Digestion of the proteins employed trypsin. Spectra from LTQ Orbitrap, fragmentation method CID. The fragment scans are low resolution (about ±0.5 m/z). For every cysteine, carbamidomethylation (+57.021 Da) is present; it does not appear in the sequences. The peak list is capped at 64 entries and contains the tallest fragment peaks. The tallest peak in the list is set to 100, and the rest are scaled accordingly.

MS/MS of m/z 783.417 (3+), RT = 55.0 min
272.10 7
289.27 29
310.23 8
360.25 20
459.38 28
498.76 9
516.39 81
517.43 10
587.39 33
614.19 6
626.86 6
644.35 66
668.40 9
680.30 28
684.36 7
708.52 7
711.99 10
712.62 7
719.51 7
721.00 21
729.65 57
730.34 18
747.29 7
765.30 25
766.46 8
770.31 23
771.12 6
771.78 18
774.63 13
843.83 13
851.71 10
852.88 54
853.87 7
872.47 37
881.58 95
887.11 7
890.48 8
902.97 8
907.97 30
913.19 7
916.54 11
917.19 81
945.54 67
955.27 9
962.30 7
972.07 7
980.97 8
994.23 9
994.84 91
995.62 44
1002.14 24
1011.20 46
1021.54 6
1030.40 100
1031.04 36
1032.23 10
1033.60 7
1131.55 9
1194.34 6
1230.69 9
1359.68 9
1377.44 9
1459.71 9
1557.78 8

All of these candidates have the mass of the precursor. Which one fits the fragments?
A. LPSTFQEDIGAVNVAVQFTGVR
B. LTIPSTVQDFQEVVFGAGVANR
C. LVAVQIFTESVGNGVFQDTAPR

Answer B: LTIPSTVQDFQEVVFGAGVANR. Count of matched b and y ions: 1 for A, 14 for B and 3 for C.

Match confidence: very strong
Fragment assignments: 289.27 -> y2, 360.25 -> y3, 459.38 -> y4, 516.39 -> y5, 587.39 -> y6, 644.35 -> y7, 890.48 -> y9, 1011.20 -> y19^2, 712.62 -> b7, 1230.69 -> b11, 1359.68 -> b12, 680.30 -> b12^2, 730.34 -> b13^2, 1557.78 -> b14, 852.88 -> b15^2, 881.58 -> b16^2, 917.19 -> b17^2, 945.54 -> b18^2, 994.84 -> b19^2, 1030.40 -> b20^2, 1002.14 -> y19-H2O^2, 310.23 -> b3-H2O, 721.00 -> b13-H2O^2, 907.97 -> b17-H2O^2, 1021.54 -> b20-H2O^2, 872.47 -> y9-H2O or b16-H2O^2, 517.43 -> y5 isotope